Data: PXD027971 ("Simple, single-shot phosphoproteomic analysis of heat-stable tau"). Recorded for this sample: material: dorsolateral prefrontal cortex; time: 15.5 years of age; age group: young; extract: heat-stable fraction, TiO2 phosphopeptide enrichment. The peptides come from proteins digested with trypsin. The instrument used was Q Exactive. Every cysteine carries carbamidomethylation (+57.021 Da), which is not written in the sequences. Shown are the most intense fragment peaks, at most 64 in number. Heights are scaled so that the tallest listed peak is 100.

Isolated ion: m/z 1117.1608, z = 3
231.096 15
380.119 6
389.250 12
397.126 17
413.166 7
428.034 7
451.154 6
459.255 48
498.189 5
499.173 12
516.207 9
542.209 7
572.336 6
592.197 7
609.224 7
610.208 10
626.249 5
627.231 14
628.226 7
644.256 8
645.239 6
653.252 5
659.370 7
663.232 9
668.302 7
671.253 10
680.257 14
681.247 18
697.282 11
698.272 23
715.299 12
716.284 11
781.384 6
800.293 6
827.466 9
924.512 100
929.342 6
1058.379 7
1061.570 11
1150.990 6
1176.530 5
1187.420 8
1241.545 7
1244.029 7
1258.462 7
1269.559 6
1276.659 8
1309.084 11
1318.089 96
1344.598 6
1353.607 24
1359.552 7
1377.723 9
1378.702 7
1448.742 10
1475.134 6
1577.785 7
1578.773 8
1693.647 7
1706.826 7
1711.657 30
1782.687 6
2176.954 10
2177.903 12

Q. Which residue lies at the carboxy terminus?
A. Lysine (K)

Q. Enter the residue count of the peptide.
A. 31 residues long.

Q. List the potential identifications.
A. TEGNNQAPGEEEEEEEEATNTHPPASLPSQK (confidence 99%)

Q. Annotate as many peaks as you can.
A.
| m/z | ion |
|---|---|
| 231.10 | b2 |
| 413.17 | PGEE internal |
| 459.26 | y4 |
| 498.19 | b5-18 |
| 499.17 | b5-17 |
| 516.21 | b5 |
| 542.21 | PGEEE internal |
| 572.34 | y5 |
| 626.25 | b6-18 |
| 627.23 | b6-17 |
| 644.26 | b6 |
| 659.37 | y6 |
| 671.25 | PGEEEE internal |
| 697.28 | b7-18 |
| 698.27 | b7-17 |
| 715.30 | b7 |
| 827.47 | y8 |
| 924.51 | y9 |
| 1061.57 | y10 |
| 1176.53 | y21^2 |
| 1269.56 | y23^2 |
| 1276.66 | y12 |
| 1309.08 | y24-18^2 |
| 1318.09 | y24^2 |
| 1344.60 | y25-18^2 |
| 1353.61 | y25^2 |
| 1377.72 | y13 |
| 1448.74 | y14 |
| 1577.79 | y15 |
| 1706.83 | y16 |